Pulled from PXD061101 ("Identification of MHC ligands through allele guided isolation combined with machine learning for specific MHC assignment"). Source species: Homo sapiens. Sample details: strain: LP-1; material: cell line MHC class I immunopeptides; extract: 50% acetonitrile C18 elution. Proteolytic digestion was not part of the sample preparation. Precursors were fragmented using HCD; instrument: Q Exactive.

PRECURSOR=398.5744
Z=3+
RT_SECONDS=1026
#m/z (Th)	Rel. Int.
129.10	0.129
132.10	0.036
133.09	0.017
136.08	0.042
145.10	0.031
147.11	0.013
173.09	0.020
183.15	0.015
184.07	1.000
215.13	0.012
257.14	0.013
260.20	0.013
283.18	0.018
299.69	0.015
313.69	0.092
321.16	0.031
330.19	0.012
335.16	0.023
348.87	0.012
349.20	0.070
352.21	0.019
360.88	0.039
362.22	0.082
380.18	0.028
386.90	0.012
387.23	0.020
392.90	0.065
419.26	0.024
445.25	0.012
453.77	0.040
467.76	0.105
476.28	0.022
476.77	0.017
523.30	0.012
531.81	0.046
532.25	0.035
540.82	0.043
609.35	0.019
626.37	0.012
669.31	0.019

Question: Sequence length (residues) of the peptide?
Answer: The peptide is 10 residues long.

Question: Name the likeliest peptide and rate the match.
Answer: {"RLRAEPPNKL": "99%"}

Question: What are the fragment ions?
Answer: {"y1": 132.10, "y2": 260.20, "b5": 626.37, "b5++": 313.69, "b6++": 362.22, "b8++": 467.76, "b9++": 531.81, "b5-NH3": 609.35, "b9-NH3++": 523.30, "precursor-NH3+++": 392.90}

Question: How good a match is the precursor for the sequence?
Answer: Computed m/z 398.5753, giving -2.2 ppm error.